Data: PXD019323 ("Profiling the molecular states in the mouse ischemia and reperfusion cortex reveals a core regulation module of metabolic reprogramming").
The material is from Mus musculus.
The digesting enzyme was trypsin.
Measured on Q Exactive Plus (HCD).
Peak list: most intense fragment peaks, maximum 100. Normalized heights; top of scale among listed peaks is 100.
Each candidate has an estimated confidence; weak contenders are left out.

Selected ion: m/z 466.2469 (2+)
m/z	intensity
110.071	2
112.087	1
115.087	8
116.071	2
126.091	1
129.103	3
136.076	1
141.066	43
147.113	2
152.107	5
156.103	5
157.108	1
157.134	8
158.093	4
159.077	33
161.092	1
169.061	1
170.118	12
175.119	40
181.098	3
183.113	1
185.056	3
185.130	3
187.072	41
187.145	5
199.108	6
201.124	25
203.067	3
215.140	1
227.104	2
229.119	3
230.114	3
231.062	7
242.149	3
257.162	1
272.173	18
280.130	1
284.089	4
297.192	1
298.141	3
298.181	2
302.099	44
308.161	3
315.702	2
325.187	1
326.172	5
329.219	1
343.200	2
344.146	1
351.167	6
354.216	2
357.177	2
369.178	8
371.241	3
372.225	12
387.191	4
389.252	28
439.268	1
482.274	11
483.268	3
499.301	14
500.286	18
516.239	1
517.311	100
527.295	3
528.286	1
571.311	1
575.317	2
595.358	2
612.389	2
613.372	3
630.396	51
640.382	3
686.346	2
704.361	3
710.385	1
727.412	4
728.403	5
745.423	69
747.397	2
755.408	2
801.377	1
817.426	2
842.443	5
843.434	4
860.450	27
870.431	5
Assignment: ADDIQK[+86.0368]R
Conf.: favoured
Alternatives: ADDLQK[+86.0368]R - outside chance
Fragment ions (first sequence): y1 (175.119); y2 (389.252); y3 (517.311); y4 (630.396); y4 2+ (315.702); y5 (745.423); y6 (860.450); b2 (187.072); b3 (302.099); y1-H2O (157.108); y1-NH3 (158.093); y2-H2O (371.241); y2-NH3 (372.225); y3-H2O (499.301); y3-NH3 (500.286); y4-H2O (612.389); y4-NH3 (613.372); y5-H2O (727.412); y5-NH3 (728.403); y6-H2O (842.443); b2-H2O (169.061); b3-H2O (284.089); a2 (159.077); internal DI-CO (201.124); internal DD-CO (203.067); internal DI (229.119); internal DD (231.062); internal IQ (242.149); internal QK[+86.0368] (343.200); internal DDI (344.146); internal DIQ (357.177); internal DIQK[+86.0368] (571.311); imm. R-NH3 (112.087)